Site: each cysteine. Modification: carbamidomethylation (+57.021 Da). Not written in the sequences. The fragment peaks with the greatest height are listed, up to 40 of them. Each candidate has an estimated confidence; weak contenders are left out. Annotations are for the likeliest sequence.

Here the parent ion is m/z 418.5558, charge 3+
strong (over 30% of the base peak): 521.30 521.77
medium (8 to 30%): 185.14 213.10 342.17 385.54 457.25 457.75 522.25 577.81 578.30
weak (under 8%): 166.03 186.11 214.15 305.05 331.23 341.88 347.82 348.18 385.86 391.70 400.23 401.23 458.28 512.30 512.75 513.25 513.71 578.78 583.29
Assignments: 391.70 -> y6^2 | 457.25 -> y7^2 +M | 521.30 -> y8^2 +Q | 577.81 -> y9^2 +L | 385.54 -> y9^3 | 213.10 -> b2 +VL | 512.30 -> y8-18^2 | 185.14 -> a2
First choice: VLQMHANERR
Reliability: 0.99
Monoisotopic mass: 1252.6459 Da
Precursor mass error: -0.2 ppm
Bonds covered: 4 of 9
Protein match: Elongation factor G (fusA, A0A1E7YXP9)
Position in protein: 362-371
Protein's organism: Acidithiobacillus caldus
Observed mass: 1252.646 Da

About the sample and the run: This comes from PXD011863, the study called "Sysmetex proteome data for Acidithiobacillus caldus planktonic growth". Species of origin: Acidithiobacillus caldus. Part of a biomining project studying planktonic and mineral-attached (biofilm) cells of acidophilic bacteria during chalcopyrite bioleaching, alone or in combinations and inoculation orders. This dataset holds proteomes of planktonic Acidithiobacillus caldus cells. Recorded for this sample: material: planktonic cells. Peptides were produced with trypsin as the protease. The spectra were recorded on LTQ Orbitrap Elite. Expect fragment mass errors of up to 0.5 m/z.